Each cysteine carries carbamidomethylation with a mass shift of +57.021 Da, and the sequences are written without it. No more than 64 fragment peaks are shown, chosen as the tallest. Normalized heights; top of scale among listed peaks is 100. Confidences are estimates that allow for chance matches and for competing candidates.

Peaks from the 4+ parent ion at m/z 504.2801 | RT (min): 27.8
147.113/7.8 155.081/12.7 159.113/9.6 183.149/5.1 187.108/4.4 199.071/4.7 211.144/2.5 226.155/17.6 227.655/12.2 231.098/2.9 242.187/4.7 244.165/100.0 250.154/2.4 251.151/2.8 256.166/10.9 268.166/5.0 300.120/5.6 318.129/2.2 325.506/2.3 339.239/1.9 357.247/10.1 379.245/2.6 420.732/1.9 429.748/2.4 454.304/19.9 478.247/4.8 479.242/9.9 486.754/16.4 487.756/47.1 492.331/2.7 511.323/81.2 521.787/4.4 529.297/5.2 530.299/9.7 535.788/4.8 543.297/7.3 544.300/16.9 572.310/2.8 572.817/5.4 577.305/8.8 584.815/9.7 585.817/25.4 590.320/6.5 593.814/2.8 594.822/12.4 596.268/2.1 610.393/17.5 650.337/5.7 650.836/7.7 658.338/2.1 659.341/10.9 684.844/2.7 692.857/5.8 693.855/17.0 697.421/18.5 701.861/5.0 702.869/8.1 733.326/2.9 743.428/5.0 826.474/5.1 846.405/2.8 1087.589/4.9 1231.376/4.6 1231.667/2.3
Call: KLHINHNN(deam)LTESVGPLPK as its M+2 isotope - 0.45 / KLHINHN(deam)NLTESVGPLPK as its M+2 isotope - 0.35 / KLHIN(deam)HNNLTESVGPLPK as its M+2 isotope - 0.05
Organism: Homo sapiens; Measured neutral mass: 2013.091 Da (M+2 peak)
Ions assigned for the first candidate:
147.113/7.8(y1) 155.081/12.7(internal GP) 159.113/9.6(internal SV-28) 183.149/5.1(internal PL-28) 187.108/4.4(internal SV) 199.071/4.7(none) 211.144/2.5(internal PL) 226.155/17.6(y2-18) 227.655/12.2(y4^2) 231.098/2.9(internal TE) 242.187/4.7(b2) 244.165/100.0(y2) 250.154/2.4(none) 251.151/2.8(internal LH) 256.166/10.9(y5^2) 268.166/5.0(internal GPL) 300.120/5.6(internal TES-18) 318.129/2.2(internal TES) 325.506/2.3(none) 339.239/1.9(y3-18) 357.247/10.1(y3) 379.245/2.6(b3) 420.732/1.9(b7-17^2) 429.748/2.4(none) 454.304/19.9(y4) 478.247/4.8(b8-17^2) 479.242/9.9(none) 486.754/16.4(b8^2) 487.756/47.1(none) 492.331/2.7(b4) 511.323/81.2(y5) 521.787/4.4(none) 529.297/5.2(none) 530.299/9.7(none) 535.788/4.8(none) 543.297/7.3(b9^2) 544.300/16.9(none) 572.310/2.8(none) 572.817/5.4(none) 577.305/8.8(none) 584.815/9.7(b10-18^2) 585.817/25.4(none) 590.320/6.5(b16^3) 593.814/2.8(b10^2) 594.822/12.4(none) 596.268/2.1(none) 610.393/17.5(y6) 650.337/5.7(none) 650.836/7.7(none) 658.338/2.1(b11^2) 659.341/10.9(none) 684.844/2.7(none) 692.857/5.8(b12-18^2) 693.855/17.0(none) 697.421/18.5(y7) 701.861/5.0(b12^2) 702.869/8.1(none) 733.326/2.9(none) 743.428/5.0(b6) 826.474/5.1(y8) 846.405/2.8(none) 1087.589/4.9(none) 1231.376/4.6(none) 1231.667/2.3(none)

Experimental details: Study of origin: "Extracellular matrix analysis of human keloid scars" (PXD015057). The sample material stems from Homo sapiens. Recorded for this sample: material: dermis (de-epithelialized skin); extract: 4 M guanidine hydrochloride (integral ECM fraction). The sample was digested using trypsin. Measurements were performed with Q Exactive as the instrument.